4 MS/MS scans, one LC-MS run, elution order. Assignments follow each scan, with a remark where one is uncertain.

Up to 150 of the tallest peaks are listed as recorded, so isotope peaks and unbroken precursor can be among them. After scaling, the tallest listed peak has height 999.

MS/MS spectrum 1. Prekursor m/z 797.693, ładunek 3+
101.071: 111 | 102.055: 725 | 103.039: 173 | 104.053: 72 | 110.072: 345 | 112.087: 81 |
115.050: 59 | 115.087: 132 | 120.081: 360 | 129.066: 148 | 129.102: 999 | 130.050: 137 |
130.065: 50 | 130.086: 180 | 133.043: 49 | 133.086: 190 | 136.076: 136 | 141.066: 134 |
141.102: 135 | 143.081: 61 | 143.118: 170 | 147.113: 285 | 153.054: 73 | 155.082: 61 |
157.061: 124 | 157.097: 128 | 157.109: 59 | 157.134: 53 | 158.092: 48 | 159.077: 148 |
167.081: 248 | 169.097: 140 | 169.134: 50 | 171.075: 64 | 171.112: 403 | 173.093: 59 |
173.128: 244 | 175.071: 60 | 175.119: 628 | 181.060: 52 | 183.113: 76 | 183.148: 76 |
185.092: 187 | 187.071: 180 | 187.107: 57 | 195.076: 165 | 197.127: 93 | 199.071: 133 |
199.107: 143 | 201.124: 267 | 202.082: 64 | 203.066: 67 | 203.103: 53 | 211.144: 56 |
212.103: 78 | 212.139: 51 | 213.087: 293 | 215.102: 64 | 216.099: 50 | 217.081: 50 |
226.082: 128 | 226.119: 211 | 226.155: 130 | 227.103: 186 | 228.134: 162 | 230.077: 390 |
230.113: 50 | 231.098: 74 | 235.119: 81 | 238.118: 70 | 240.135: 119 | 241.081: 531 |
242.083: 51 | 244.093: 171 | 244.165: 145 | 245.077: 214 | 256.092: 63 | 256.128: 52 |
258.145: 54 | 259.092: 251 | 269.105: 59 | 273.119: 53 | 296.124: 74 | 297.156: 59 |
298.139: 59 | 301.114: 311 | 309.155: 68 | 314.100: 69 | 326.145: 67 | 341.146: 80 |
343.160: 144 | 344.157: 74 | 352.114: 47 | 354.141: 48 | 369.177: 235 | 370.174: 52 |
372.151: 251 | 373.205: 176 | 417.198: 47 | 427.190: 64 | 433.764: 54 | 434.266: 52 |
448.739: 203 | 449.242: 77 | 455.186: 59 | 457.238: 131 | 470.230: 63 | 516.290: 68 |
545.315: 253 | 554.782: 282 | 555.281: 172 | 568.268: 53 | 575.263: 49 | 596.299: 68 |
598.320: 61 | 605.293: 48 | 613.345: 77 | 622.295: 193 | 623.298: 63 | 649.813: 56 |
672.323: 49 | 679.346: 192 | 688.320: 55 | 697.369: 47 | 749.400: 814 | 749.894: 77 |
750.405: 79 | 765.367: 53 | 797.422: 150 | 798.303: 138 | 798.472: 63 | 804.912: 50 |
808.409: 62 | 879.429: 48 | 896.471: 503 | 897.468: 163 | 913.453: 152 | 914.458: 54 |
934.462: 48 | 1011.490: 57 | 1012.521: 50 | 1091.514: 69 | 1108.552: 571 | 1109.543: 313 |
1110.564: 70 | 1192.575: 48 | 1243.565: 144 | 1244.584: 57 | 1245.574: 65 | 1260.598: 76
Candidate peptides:
1. IGGDAATTVNNST(+79.97)PDFGFGGQKR selected as M+1 [toss-up]
2. IGGDAAT(+79.97)TVN(+0.98)NSTPDFGFGGQKR [long shot]
3. IGGDAAT(+79.97)TVNN(+0.98)STPDFGFGGQKR [long shot]
Peaks accounted for under the best match:
101.071	imm(Q)
112.087	imm(R-NH3)
120.081	imm(F)
143.118	a2+
157.109	y1-H2O+
158.092	y1-NH3+
171.112	b2+
175.119	y1+
228.134	b3+
230.077	int(GGD)
244.093	int(GDA)
301.114	int(GGDA)
343.160	b4+
373.205	int(ATTV)
448.739	y8++
449.242	y8++ iso1
545.315	y5+
554.782	y10++
555.281	y10++ iso1
568.268	b7-H2O+
596.299	y11-H3PO4++
749.400	y7+
750.405	y7+ iso1
896.471	y8+
897.468	y8+ iso1
1011.490	y9+
1108.552	y10+

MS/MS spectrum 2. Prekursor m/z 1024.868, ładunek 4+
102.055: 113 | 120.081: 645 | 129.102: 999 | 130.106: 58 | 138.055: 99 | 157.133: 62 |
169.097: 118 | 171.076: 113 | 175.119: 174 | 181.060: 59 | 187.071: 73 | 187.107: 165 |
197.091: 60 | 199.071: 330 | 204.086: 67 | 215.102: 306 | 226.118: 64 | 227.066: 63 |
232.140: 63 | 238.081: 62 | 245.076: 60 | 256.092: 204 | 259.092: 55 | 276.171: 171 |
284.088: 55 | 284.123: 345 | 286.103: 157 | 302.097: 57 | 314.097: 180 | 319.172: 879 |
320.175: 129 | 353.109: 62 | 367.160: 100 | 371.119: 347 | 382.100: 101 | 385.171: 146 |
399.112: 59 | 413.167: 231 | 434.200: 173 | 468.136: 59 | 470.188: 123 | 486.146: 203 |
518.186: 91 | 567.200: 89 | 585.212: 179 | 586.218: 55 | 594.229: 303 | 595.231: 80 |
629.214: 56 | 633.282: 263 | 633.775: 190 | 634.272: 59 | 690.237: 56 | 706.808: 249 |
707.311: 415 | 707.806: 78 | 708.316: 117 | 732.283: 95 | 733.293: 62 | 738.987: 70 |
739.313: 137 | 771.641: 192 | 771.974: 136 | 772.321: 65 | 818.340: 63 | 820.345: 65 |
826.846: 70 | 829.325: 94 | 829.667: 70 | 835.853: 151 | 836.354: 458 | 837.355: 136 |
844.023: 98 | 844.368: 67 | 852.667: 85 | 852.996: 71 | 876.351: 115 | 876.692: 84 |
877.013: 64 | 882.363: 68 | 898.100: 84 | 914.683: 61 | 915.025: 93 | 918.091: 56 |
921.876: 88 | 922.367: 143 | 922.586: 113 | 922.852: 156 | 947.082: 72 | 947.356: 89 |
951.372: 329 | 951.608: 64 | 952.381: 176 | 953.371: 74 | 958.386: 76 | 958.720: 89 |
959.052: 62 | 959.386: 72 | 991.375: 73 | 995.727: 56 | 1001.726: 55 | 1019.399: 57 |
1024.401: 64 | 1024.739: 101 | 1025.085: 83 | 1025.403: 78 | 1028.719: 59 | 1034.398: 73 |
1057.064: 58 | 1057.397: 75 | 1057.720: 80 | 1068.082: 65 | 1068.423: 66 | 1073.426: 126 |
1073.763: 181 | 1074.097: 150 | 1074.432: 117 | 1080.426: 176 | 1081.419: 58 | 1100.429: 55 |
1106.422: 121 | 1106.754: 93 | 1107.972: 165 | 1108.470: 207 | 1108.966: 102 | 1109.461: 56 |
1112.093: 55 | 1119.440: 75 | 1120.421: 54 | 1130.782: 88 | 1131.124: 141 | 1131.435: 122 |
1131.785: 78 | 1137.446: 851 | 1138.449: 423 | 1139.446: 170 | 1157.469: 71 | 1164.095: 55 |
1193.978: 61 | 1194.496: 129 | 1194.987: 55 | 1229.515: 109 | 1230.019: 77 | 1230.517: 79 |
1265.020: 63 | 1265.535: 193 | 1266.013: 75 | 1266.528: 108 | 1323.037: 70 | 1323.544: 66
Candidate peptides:
1. VDS(+79.97)EGDFS(+79.97)ENDDAAGDFRS(+79.97)GDEEFKGEDELC(+57.02)DSGR [very likely]
Modified residues: phosphorylation on S3, phosphorylation on S8, phosphorylation on S19 and carbamidomethylation on C31
Elemental formula: C155H229N44O79P3S
Intensity explained: 55%
Bond coverage: 20 of 34
Peaks accounted for:
102.055	imm(E)
120.081	imm(F)
175.119	y1+
187.071	int(EG)
187.107	a2+
197.091	b2-H2O+
215.102	b2+
227.066	int(DE-H2O)
232.140	y2+
245.076	int(DE)
259.092	int(EE)
276.171	int(FK)
284.088	int(EGD-H2O)
284.123	b3-H3PO4+
302.097	int(EGD)
319.172	y3+
320.175	y3+ iso1
382.100	b3+
413.167	b4-H3PO4+
434.200	y4+
470.188	b5-H3PO4+
585.212	b6-H3PO4+
586.218	b6-H3PO4+ iso1
594.229	y5+
595.231	y5+ iso1
633.282	y11++
706.808	y12++
707.311	y6+
708.316	y6+ iso1
732.283	b7-H3PO4+
771.641	y19+++
771.974	y19+++ iso1
818.340	y7-H2O+
826.846	y14-H2O++
835.853	y14++
836.354	y7+
837.355	y7+ iso1
852.667	y22+++
852.996	y22+++ iso1
876.351	y23+++
876.692	y23+++ iso1
914.683	y24+++
915.025	y24+++ iso1
921.876	y16++
951.372	y8+
952.381	y8+ iso1
1080.426	y9+
1107.972	y19-H3PO4++
1108.470	y19-H3PO4++ iso1
1108.966	y19-H3PO4++ iso2
1109.461	y19-H3PO4++ iso3
1119.440	y10-H2O+
1120.421	y10-NH3+
1137.446	y10+
1138.449	y10+ iso1
1139.446	y10+ iso2
1229.515	y22-H3PO4++
1230.019	y22-H3PO4++ iso1
1230.517	y22-H3PO4++ iso2
1265.020	y23-H3PO4++
1265.535	y11+
1266.528	y11+ iso1

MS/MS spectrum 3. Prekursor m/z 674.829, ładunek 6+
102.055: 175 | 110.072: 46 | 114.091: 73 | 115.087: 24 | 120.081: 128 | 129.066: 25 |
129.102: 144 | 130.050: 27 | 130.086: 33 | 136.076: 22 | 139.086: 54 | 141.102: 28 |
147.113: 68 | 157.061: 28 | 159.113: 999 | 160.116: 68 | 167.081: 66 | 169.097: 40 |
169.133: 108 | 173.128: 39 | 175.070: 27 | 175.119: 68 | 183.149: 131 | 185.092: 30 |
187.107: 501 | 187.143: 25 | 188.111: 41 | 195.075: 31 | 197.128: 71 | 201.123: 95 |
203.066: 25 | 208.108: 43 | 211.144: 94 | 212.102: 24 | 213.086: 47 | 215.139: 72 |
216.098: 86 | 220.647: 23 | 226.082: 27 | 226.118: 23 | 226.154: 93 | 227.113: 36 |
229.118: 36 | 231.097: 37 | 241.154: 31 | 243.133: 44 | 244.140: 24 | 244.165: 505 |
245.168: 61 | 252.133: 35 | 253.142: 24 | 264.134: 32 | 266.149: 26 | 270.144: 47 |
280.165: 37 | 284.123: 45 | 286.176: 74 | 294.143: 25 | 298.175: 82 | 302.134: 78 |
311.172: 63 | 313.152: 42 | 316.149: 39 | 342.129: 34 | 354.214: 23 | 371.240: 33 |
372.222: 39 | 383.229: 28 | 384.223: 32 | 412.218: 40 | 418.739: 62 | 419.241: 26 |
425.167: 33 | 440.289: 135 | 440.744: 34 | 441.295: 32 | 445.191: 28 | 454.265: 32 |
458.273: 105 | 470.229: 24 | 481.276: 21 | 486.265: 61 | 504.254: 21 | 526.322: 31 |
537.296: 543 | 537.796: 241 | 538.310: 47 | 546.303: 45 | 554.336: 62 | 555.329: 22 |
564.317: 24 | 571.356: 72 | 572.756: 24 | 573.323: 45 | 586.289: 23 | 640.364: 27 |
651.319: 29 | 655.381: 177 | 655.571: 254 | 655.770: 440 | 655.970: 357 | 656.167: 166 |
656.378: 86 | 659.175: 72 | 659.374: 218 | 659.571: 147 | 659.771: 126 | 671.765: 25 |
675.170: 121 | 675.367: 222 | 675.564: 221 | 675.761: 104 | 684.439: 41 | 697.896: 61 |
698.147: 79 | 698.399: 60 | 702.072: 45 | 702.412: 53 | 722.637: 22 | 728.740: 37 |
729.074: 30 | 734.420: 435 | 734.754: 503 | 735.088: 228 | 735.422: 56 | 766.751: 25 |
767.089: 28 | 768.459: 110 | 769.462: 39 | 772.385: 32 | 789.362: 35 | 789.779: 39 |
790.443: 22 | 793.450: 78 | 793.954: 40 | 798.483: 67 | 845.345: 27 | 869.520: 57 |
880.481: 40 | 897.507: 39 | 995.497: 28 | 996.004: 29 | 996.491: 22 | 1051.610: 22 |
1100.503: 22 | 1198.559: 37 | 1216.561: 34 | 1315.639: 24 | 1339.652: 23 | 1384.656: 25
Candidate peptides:
1. SVVSDLEADDVKGSVPLSSS(+79.97)PPATHFPDETEITNPVPK selected as M+2 [toss-up]
2. SVVSDLEADDVKGS(+79.97)VPLSSSPPATHFPDETEITNPVPK selected as M+2 [long shot]
3. SVVSDLEADDVKGSVPLSS(+79.97)SPPATHFPDETEITNPVPK selected as M+2 [long shot]
4. SVVSDLEADDVKGSVPLS(+79.97)SSPPATHFPDETEITNPVPK selected as M+2 [long shot]
The site of the modification is ambiguous.
Peaks accounted for under the best match:
102.055	imm(E)
110.072	imm(H)
120.081	imm(F)
129.102	y1-H2O+
130.086	y1-NH3+
147.113	y1+
159.113	a2+
160.116	a2+ iso1
169.097	b2-H2O+
187.107	b2+
188.111	b2+ iso1
220.647	y4++
226.154	y2-H2O+
244.165	y2+
245.168	y2+ iso1
252.133	int(PAT-H2O)
266.149	int(PPA)
270.144	int(PAT)
280.165	int(PLS-H2O)
284.123	int(VSD-H2O)
286.176	b3+
298.175	int(PLS)
302.134	int(VSD)
311.172	int(NPV)
313.152	int(TNP)
316.149	int(SDL)
342.129	int(PDE)
372.222	int(VKGS)
412.218	int(TNPV)
440.289	y4+
440.744	y8-NH3++
441.295	y4+ iso1
445.191	int(SDLE)
470.229	b5-H2O+
504.254	int(PPATH)
655.381	y6+
768.459	y7+
769.462	y7+ iso1
880.481	y8-NH3+
897.507	y8+
995.497	y18++
996.004	y18++ iso1
1315.639	b13+
1384.656	b14-H2O+

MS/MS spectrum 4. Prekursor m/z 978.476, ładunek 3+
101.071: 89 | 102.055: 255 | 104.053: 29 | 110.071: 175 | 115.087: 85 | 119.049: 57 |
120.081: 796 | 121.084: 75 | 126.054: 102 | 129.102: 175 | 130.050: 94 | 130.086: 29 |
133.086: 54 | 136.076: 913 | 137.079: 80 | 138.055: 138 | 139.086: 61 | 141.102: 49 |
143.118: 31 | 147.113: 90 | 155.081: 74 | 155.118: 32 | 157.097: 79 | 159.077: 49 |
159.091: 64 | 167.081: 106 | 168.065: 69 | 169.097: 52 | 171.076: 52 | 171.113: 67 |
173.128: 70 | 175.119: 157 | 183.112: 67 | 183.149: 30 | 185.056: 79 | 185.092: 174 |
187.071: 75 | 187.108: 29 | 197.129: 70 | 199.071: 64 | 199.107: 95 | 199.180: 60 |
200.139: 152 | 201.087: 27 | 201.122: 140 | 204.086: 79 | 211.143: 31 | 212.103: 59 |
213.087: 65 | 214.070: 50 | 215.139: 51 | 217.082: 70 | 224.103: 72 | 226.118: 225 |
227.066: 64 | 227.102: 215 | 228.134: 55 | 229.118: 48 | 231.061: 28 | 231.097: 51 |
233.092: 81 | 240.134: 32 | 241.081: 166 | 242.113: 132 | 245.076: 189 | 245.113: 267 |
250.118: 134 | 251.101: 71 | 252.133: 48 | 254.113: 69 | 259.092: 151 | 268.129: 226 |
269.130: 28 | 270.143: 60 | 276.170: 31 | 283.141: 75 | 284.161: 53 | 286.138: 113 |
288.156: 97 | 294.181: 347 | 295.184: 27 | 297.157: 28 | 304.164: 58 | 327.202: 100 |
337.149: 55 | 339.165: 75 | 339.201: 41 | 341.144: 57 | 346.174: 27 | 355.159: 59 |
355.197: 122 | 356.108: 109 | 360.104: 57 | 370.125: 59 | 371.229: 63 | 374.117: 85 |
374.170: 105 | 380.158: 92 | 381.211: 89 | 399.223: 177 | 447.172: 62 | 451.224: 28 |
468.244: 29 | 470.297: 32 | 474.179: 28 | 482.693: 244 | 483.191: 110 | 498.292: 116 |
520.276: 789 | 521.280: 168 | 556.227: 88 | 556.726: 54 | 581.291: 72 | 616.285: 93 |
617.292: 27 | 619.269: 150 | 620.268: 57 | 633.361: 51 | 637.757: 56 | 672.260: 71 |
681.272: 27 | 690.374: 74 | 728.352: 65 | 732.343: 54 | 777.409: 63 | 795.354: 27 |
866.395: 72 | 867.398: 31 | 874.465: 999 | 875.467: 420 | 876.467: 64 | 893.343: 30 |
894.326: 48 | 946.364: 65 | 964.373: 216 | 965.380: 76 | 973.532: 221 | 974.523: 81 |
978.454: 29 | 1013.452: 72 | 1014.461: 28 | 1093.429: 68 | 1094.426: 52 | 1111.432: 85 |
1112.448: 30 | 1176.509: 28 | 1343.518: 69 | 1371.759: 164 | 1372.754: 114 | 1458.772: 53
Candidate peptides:
1. TPAS(+79.97)PSSANAFYSLSPSTLVPSGLPEFK selected as M+1 [likely]
2. TPASPS(+79.97)SANAFYSLSPSTLVPSGLPEFK selected as M+1 [long shot]
3. TPASPSS(+79.97)ANAFYSLSPSTLVPSGLPEFK selected as M+1 [long shot]
The site of the modification is ambiguous.
Peaks accounted for under the best match:
102.055	imm(E)
120.081	imm(F)
121.084	imm(F) iso1
129.102	y1-H2O+
130.086	y1-NH3+
136.076	imm(Y)
137.079	imm(Y) iso1
141.102	int(PA-CO)
147.113	y1+
157.097	int(PS-CO)
159.077	int(SA)
167.081	int(PS-H2O)
169.097	int(PA)
171.113	a2+
173.128	int(SL-CO)
183.112	int(SL-H2O)
183.149	int(LP-CO)
185.092	int(PS)
197.129	int(VP)
199.107	b2+
201.122	int(SL)
211.143	int(LP)
215.139	int(TL)
224.103	int(PSG-H2O)
227.102	int(PE)
233.092	int(YS-H2O)
242.113	int(PSG)
251.101	int(YS)
252.133	b3-H2O+
268.129	int(PST-H2O)
269.130	int(PST-H2O) iso1
270.143	b3+
276.170	y2-H2O+
284.161	int(VPS)
286.138	int(PST)
288.156	int(SLS)
294.181	y2+
295.184	y2+ iso1
339.165	b4-H3PO4+
355.197	int(PSGL)
374.170	int(PEF)
399.223	int(PSTL)
498.292	int(PSTLV)
520.276	y4+
521.280	y4+ iso1
581.291	int(PSGLPE)
633.361	y5+
690.374	y6+
777.409	y7+
795.354	b9-H3PO4+
866.395	b10-H3PO4+
867.398	b10-H3PO4+ iso1
874.465	y8+
875.467	y8+ iso1
876.467	y8+ iso2
893.343	b9+
946.364	b10-H2O+
964.373	b10+
965.380	b10+ iso1
973.532	y9+
1013.452	b11-H3PO4+
1014.461	b11-H3PO4+ iso1
1093.429	b11-H2O+
1094.426	b11-H2O+ iso1
1111.432	b11+
1176.509	b12-H3PO4+
1343.518	b13-H2O+
1371.759	y13+
1372.754	y13+ iso1
1458.772	y14+

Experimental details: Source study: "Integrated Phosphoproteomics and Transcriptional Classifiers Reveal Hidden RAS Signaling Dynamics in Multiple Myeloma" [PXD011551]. This sample is of Homo sapiens origin. Experimental condition: health: multiple myeloma; strain: AMO-1; extract: phosphopeptide enrichment (Fe3+-IMAC). Proteins were digested with trypsin. The fragmentation method was HCD, and the measurements were made on Q Exactive Plus.